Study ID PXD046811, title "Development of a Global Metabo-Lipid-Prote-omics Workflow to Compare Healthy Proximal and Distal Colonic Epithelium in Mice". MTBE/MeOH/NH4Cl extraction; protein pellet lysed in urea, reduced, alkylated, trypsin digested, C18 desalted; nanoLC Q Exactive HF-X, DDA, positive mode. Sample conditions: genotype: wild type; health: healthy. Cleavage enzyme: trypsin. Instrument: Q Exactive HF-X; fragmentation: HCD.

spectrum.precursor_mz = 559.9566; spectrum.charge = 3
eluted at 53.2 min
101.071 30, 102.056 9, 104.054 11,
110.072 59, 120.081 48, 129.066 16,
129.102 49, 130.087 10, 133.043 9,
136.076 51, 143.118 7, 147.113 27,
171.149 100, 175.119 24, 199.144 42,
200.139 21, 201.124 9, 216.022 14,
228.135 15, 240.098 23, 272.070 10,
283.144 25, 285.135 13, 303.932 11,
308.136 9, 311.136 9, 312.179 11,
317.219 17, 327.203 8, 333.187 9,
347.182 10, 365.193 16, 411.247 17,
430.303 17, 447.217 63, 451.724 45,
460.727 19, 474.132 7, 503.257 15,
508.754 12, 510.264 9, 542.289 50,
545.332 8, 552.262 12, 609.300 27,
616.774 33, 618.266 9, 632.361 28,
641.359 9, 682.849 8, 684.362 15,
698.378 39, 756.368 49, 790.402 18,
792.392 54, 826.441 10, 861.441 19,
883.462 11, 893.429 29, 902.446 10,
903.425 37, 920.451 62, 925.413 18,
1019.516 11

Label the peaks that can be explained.
175.119 is y1 +R, 312.179 is y2 +H, 411.247 is y3 +V, 542.289 is y4 +M, 641.359 is y5 +V, 698.378 is y6 +G, 826.441 is y7 +Q, 883.462 is y8 +G, 684.362 is y12^2+, 311.136 is b2 +FY, 283.144 is a2, 101.071 is Q immonium, 102.056 is E immonium, 104.054 is M immonium, 110.072 is H immonium, 120.081 is F immonium, 136.076 is Y immonium

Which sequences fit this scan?
FYKENLGQGVMVHR (confidence 99%)
Probable second peptide in the scan: VVQC[+57.0215]SDLGLK [z=2] - 147.113 is y1, 199.144 is b2, 317.219 is y3, 327.203 is b3, 430.303 is y4, 545.332 is y5, 632.361 is y6, 792.392 is y7, 920.451 is y8, 1019.516 is y9